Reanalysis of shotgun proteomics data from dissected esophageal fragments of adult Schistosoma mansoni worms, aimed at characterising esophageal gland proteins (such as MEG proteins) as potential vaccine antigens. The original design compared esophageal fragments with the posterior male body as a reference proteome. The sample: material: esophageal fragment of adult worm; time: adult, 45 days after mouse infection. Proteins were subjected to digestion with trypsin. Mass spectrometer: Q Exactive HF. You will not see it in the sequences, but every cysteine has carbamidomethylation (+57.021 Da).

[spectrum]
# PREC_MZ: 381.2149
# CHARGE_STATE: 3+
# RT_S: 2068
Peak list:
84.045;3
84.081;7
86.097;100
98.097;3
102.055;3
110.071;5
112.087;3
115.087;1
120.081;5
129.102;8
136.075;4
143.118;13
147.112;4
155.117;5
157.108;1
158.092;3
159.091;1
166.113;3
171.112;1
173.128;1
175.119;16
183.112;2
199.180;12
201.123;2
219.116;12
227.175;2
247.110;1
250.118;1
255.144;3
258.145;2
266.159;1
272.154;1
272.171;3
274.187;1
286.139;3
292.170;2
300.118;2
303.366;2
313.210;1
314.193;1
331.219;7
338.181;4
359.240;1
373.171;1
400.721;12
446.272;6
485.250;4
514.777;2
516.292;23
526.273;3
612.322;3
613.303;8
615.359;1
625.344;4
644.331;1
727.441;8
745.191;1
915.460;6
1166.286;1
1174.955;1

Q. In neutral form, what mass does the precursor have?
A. A neutral mass of 1140.623 Da follows from (m/z − 1.00728) × 3.

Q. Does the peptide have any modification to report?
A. No modification to report.

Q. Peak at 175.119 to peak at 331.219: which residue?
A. The peaks are 156.100 apart, matching arginine (R) with residue mass 156.101.

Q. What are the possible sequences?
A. ILDGISPDRR
Confidence in the match: very strong, 99%

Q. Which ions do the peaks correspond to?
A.
86.097: imm(L/I)
175.119: y1
143.118: internal GI-CO
199.180: a2
400.721: y7 2+
613.303: y5-NH3
331.219: y2
915.460: y8
286.139: internal LDG
158.092: y1-NH3
166.113: y2 2+
612.322: y5-H2O
526.273: y4-NH3
112.087: imm(R-NH3)
258.145: internal GIS
227.175: b2
514.777: y9 2+
201.123: internal IS
183.112: internal IS-H2O
300.118: internal SPD
373.171: internal DGIS
314.193: y2-NH3
313.210: y2-H2O
171.112: internal GI
173.128: internal IS-CO
272.154: y4 2+
157.108: y1-H2O

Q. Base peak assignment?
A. For m/z 86.097, the assignment is imm(L/I): the immonium ion of leucine or isoleucine.

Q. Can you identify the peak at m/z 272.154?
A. At m/z 272.154: y4 2+, corresponding to the last 4 residues (PDRR), charge 2+.